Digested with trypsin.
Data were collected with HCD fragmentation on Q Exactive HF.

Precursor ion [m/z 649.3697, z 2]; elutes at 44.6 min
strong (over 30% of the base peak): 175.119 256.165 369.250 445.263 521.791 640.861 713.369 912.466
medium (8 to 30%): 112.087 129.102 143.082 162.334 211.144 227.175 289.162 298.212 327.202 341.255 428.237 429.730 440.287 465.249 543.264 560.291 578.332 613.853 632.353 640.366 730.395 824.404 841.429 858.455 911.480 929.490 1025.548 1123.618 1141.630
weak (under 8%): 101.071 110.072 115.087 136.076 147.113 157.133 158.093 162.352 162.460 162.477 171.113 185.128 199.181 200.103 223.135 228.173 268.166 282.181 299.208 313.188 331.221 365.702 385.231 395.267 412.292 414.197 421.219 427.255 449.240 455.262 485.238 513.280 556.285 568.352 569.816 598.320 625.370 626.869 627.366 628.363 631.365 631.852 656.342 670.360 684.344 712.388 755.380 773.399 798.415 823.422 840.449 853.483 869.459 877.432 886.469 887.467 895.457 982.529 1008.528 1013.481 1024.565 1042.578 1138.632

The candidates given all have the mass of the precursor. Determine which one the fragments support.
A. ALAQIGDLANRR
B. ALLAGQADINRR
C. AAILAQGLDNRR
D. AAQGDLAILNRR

(C)
The number of matched b and y ions is 10 for A, 12 for B, 21 for C and 8 for D.

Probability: 99%
Ions assigned: imm. Q = 101.071; imm. R-NH3 = 112.087; a2 = 115.087; b2 = 143.082; int(AI-CO) = 157.133; y1-NH3 = 158.093; int(GL) = 171.113; y1 = 175.119; int(AI) = 185.128; int(IL-CO) = 199.181; int(AQ) = 200.103; int(IL) = 227.175; a3 = 228.173; b3 = 256.165; int(AIL) = 298.212; int(LAQ) = 313.188; y2 = 331.221; a4 = 341.255; y6^2+ = 365.702; b4 = 369.250; a5 = 412.292; int(QGLD) = 414.197; y7-NH3^2+ = 421.219; y3-H2O = 427.255; y3-NH3 = 428.237; y7^2+ = 429.730; b5 = 440.287; y3 = 445.263; y8^2+ = 465.249; y9-NH3^2+ = 513.280; y9^2+ = 521.791; y4-NH3 = 543.264; y4 = 560.291; y10-NH3^2+ = 569.816; y10^2+ = 578.332; y11^2+ = 613.853; b7 = 625.370; prec-H2O^2+ = 640.366; prec-NH3^2+ = 640.861; y5-NH3 = 656.342; y6-H2O = 712.388; y6-NH3 = 713.369; y6 = 730.395; y7-H2O = 840.449; y7-NH3 = 841.429; b9 = 853.483; y7 = 858.455; y8-H2O = 911.480; y8-NH3 = 912.466; y8 = 929.490; y9-H2O = 1024.565; y9-NH3 = 1025.548; y9 = 1042.578; b11 = 1123.618; y10-NH3 = 1138.632